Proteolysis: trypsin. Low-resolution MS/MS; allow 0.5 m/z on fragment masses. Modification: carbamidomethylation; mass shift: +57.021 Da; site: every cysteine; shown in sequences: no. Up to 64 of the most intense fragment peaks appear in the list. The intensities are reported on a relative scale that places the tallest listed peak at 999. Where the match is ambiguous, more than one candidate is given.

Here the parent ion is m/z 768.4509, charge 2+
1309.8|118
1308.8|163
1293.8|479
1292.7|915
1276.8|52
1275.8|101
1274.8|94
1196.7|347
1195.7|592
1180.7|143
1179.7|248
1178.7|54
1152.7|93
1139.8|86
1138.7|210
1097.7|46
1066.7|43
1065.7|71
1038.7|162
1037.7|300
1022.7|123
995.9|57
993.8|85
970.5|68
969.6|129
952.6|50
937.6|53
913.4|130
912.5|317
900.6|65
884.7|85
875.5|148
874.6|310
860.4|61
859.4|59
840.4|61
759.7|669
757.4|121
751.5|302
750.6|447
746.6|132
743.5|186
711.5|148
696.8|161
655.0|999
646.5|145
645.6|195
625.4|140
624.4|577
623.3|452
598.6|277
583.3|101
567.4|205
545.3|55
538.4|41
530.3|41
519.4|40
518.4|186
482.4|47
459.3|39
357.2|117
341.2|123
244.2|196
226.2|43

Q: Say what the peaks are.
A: 244.2 y2 +PK, 357.2 y3 +L, 567.4 y5 +PI, 624.4 y6 +G, 874.6 y8 +LH, 1037.7 y9 +Y, 1138.7 y10 +T, 1195.7 y11 +G, 598.6 y11(2+), 1308.8 y12 +L, 655.0 y12(2+), 711.5 y13(2+) +L, 341.2 b3 +NLL, 912.5 b8, 969.6 b9 +G, 1179.7 b11 +PI, 1292.7 b12 +L, 226.2 y2-H2O, 743.5 y7-H2O, 1178.7 y11-NH3, 482.4 b5-NH3, 757.4 b7-H2O, 952.6 b9-NH3, 1274.8 b12-H2O, 1275.8 b12-NH3, 759.7 parent-H2O(2+), 625.4 y6 isotope, 875.5 y8 isotope, 913.4 b8 isotope, 970.5 b9 isotope, 1038.7 y9 isotope, 1139.8 y10 isotope, 1180.7 b11 isotope, 1196.7 y11 isotope, 1276.8 b12-NH3 isotope, 1293.8 b12 isotope, 1309.8 y12 isotope

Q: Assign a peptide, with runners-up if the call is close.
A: NLLGTYLHGPILPK
Estimated confidence: firm, 99%

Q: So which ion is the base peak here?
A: m/z 655.0 = y12(2+); the last 12 residues (LGTYLHGPILPK), charge 2+.

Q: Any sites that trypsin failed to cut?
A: No, none.

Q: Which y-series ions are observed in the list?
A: y2, y3, y5, y6, y8, y9, y10, y11, y12 and y13.

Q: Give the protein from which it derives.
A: Lipid II isoglutaminyl synthase (glutamine-hydrolyzing) subunit GatD (gatD, A0A0H3JN63), residues 182 to 195.